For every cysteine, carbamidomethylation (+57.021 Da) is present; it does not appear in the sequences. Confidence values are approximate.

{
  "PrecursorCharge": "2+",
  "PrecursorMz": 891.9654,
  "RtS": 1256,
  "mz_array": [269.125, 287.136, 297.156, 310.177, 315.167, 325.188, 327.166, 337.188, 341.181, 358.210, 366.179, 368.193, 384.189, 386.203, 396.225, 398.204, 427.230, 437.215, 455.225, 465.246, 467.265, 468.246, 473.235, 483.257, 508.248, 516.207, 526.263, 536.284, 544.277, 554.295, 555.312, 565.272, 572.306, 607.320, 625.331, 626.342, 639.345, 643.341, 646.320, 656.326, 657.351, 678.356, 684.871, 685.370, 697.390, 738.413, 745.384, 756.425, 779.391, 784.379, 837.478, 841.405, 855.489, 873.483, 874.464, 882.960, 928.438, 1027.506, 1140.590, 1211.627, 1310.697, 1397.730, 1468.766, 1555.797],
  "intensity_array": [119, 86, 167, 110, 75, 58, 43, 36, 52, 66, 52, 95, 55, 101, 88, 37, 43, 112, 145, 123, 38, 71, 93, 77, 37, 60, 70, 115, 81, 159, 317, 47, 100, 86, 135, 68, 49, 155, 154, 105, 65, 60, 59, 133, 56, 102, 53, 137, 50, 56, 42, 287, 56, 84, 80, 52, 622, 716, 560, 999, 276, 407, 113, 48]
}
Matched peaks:
310.177: y2
468.246: y4
656.326: y6
784.379: y7
841.405: y8
928.438: y9
1027.506: y10
1140.590: y11
1211.627: y12
1310.697: y13
1397.730: y14
1468.766: y15
1555.797: y16
315.167: b4
386.203: b5
473.235: b6
572.306: b7
643.341: b8
756.425: b9
855.489: b10
297.156: b4-H2O
368.193: b5-H2O
455.225: b6-H2O
554.295: b7-H2O
625.331: b8-H2O
738.413: b9-H2O
837.478: b10-H2O
358.210: a5
882.960: prec-H2O^2
269.125: GQT-H2O internal
287.136: GQT internal
Peptide call: VGASASVAIVSGQTSSAKY [0.99]
Formula: C76H127N21O28; Calculated mass: 1781.9159 Da; Precursor mass error: +0.2 ppm; Cleavages seen: 13 of 18; Protein: Deoxyribose-phosphate aldolase (deoC, Q1D0G6); Location: 209-227; Protein's organism: Myxococcus xanthus; Residues the ladder does not order: V1-A3, T14-S15, S16-A17, K18-Y19

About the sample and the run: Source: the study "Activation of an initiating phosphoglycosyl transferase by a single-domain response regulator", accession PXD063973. The sample comes from Myxococcus xanthus DK 1622. The sample: strain: DK1622 background; material: cells. The peptides result from digestion with trypsin. These are HCD spectra acquired on Orbitrap Exploris 480.